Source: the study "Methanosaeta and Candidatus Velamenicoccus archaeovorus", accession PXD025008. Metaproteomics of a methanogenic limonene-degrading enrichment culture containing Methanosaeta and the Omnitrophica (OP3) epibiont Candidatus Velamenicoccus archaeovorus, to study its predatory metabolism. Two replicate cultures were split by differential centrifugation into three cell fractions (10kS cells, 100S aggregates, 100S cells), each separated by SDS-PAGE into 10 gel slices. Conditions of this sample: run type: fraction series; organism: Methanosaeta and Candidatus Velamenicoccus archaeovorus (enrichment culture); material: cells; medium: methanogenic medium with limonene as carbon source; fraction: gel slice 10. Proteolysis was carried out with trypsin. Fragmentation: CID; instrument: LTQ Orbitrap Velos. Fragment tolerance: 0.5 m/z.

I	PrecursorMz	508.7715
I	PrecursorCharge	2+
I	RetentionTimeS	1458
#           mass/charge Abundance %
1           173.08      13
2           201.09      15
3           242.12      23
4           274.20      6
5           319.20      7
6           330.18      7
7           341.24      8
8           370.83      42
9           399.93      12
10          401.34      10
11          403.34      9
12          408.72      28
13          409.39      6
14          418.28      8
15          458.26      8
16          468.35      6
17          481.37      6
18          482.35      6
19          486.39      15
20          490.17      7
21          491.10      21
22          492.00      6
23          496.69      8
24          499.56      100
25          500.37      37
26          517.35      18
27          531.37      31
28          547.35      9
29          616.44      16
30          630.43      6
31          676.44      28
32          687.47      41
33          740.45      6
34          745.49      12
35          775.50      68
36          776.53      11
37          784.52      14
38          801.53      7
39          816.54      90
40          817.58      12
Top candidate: SLEGVQEVR 99%
Formula: C42H73N13O16
Theoretical neutral mass: 1015.5298 Da
Mass error: -1.4 ppm
Bond coverage: 6 of 8
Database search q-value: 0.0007
Stretches of unproven order: S1-L2, V8-R9
Annotation:
499.56 prec-H2O++
816.54 y7
687.47 y6
531.37 y4
408.72 y7++
486.39 b5
201.09 b2
173.08 a2
399.93 y7-H2O++
817.58 y7 13C
403.34 y3
458.26 a5
330.18 b3
274.20 y2
468.35 b5-H2O
630.43 y5